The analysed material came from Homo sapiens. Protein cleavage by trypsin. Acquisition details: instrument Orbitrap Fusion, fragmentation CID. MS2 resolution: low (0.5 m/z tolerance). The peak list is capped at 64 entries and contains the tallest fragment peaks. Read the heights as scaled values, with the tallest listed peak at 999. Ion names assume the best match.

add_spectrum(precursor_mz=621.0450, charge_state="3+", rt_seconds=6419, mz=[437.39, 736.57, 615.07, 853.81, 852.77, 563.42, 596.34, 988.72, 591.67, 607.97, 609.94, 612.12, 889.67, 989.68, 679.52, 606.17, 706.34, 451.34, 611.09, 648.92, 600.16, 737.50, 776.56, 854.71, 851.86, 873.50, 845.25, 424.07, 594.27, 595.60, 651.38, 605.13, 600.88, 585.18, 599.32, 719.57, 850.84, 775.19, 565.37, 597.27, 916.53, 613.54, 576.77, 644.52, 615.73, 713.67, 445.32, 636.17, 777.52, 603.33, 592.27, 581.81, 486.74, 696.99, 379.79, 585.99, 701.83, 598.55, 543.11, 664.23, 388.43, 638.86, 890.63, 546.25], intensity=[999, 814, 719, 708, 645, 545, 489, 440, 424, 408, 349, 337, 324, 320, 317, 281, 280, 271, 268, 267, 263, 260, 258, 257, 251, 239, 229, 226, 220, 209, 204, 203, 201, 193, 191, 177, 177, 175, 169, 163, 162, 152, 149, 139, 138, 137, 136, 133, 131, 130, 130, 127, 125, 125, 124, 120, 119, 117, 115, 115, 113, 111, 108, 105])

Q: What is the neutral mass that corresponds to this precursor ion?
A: In daltons, 1860.113, from (m/z − 1.00728) × 3.

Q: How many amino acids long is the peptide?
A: It contains 12 residues.

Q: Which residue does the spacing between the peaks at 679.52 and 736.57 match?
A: The peaks are 57.05 apart, matching glycine (G) with residue mass 57.02.

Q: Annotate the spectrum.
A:
451.34	y1
565.37	y2
679.52	y3
736.57	y4
873.50	y5
437.39	y5++
600.16	y8++
776.56	b5
889.67	b6
445.32	b6++
988.72	b7
563.42	b8++
648.92	b10++
615.07	precursor-H2O+++
737.50	y4 isotope
777.52	b5 isotope
890.63	b6 isotope
989.68	b7 isotope

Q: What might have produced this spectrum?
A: [TMTpro]-ALSSLLVHGNNK[TMTpro] (confidence 0.99)

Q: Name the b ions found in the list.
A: b5, b6, b7, b8 and b10.

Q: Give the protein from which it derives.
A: Rho family-interacting cell polarization regulator 1 (RIPOR1, Q6ZS17), residues 1101 to 1112.